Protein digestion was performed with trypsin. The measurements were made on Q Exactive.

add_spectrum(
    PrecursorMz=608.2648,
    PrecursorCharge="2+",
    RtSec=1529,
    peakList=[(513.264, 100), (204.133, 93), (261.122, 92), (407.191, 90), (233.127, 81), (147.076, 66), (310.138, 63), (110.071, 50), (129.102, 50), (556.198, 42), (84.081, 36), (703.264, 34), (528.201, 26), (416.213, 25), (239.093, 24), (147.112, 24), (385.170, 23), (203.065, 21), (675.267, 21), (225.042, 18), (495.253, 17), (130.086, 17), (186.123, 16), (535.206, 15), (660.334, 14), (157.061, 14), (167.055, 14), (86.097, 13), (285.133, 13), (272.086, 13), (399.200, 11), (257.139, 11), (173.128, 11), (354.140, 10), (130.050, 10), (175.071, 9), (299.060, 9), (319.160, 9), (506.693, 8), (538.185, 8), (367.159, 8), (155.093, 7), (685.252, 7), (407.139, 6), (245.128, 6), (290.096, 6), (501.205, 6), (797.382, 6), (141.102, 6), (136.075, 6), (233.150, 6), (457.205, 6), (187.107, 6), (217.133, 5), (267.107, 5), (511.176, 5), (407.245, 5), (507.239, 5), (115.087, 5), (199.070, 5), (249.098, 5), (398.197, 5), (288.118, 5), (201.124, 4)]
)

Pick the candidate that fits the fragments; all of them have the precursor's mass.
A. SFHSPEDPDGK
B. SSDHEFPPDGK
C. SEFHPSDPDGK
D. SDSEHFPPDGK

Answer: D
Ion matches (b and y): 5 for A, 12 for B, 6 for C and 14 for D.

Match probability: 0.99
Marked peaks: 147.112 is y(1)+, 204.133 is y(2)+, 319.160 is y(3)+, 416.213 is y(4)+, 513.264 is y(5)+, 257.139 is y(5)++, 660.334 is y(6)+, 797.382 is y(7)+, 399.200 is y(7)++, 507.239 is y(9)++, 203.065 is b(2)+, 290.096 is b(3)+, 556.198 is b(5)+, 703.264 is b(6)+, 129.102 is y(1)-H2O+, 130.086 is y(1)-NH3+, 186.123 is y(2)-H2O+, 187.107 is y(2)-NH3+, 398.197 is y(4)-H2O+, 495.253 is y(5)-H2O+, 272.086 is b(3)-H2O+, 538.185 is b(5)-H2O+, 685.252 is b(6)-H2O+, 175.071 is a(2)+, 528.201 is a(5)+, 675.267 is a(6)+, 217.133 is int FP-CO, 245.128 is int FP, 249.098 is int EH-H2O, 267.107 is int EH, 285.133 is int HF, 310.138 is int PPD, 354.140 is int SEH, 367.159 is int PPDG, 457.205 is int FPPD, 501.205 is int SEHF, 84.081 is K-NH3 immonium, 110.071 is H immonium